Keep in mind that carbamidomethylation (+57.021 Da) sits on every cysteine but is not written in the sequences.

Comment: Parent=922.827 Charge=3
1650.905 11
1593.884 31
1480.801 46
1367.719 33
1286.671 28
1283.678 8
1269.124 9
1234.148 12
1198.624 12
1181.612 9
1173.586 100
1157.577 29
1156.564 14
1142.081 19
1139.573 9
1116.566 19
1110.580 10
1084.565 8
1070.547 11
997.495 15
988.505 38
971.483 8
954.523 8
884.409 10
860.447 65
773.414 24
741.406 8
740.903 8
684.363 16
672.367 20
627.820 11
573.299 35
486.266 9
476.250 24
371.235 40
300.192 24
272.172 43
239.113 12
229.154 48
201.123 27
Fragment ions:
m/z 272.172: y2
m/z 486.266: y4
m/z 573.299: y5
m/z 672.367: y6
m/z 773.414: y7
m/z 860.447: y8
m/z 988.505: y9
m/z 1116.566: y10
m/z 1173.586: y11
m/z 1286.671: y12
m/z 1084.565: y20^2
m/z 1142.081: y21^2
m/z 1234.148: y23^2
m/z 1283.678: y24^2
m/z 201.123: b2
m/z 300.192: b3
m/z 1070.547: b10
m/z 1157.577: b11
m/z 627.820: b12^2
m/z 1367.719: b13
m/z 684.363: b13^2
m/z 1480.801: b14
m/z 740.903: b14^2
m/z 1593.884: b15
m/z 1650.905: b16
m/z 1198.624: b23^2
m/z 971.483: y9-NH3
m/z 1156.564: y11-NH3
m/z 1139.573: b11-H2O
m/z 741.406: b14^2 M+1
Candidate peptides:
1) SIVALN(deam)GREESPLLIGQQSTVSDVPR [secure]
PTMs: deamidation on N6 | Matched intensity: 80% | Backbone bonds with an ion: 19 of 25 | Taxon: Homo sapiens | Residues the ladder does not order: S1-I2, A4-L5, G7-E10, P25-R26

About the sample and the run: The sample derives from Homo sapiens. Conditions of this sample: material: lung tissue; clinical group: adjacent non-malignant lung tissue; method: nanoLC-MS/MS, Q Exactive Plus, data-dependent, label-free. Fragmentation was done with HCD.